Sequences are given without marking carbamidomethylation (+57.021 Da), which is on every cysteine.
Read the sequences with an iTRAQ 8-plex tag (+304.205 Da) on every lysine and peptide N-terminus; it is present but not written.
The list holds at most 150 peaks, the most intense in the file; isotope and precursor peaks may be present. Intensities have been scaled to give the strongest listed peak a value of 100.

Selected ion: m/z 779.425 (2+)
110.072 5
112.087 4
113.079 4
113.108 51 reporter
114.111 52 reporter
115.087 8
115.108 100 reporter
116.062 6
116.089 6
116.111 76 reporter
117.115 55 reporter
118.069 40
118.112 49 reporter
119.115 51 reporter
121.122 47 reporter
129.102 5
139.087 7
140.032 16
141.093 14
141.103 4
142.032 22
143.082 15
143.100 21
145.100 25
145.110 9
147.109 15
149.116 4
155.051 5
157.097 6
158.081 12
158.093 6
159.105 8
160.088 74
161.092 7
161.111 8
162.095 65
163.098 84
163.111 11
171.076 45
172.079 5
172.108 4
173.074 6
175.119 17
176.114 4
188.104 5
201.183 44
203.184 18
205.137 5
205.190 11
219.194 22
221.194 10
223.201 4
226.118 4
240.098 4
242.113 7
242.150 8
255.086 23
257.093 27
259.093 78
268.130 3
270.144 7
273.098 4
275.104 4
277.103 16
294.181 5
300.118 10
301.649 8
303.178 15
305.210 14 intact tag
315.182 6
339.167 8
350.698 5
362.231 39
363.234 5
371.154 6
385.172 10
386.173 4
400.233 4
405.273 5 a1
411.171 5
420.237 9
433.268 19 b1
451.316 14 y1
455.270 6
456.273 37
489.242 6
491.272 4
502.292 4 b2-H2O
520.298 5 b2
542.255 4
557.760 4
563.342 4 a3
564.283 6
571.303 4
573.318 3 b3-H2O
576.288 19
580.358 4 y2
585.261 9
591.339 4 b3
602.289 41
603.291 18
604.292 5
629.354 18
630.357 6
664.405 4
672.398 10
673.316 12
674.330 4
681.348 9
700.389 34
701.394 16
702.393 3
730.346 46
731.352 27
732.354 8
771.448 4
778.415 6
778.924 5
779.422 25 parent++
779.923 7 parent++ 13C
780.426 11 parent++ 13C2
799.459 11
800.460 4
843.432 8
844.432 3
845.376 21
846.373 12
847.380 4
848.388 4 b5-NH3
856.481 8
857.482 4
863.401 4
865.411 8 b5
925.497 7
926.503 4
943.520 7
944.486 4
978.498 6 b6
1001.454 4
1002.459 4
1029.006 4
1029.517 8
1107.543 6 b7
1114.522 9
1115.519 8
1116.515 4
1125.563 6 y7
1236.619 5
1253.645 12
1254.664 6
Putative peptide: QSACNLEK [90%]
Mods: only the fixed ones | Backbone bonds with an ion: 6 of 7 | Species: Homo sapiens | Precursor neutral mass: 1556.835 Da | Residues the ladder does not order: C4-N5

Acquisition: Species of origin: Homo sapiens. Peptides were produced with trypsin as the protease. Mass spectrometer used: Q Exactive.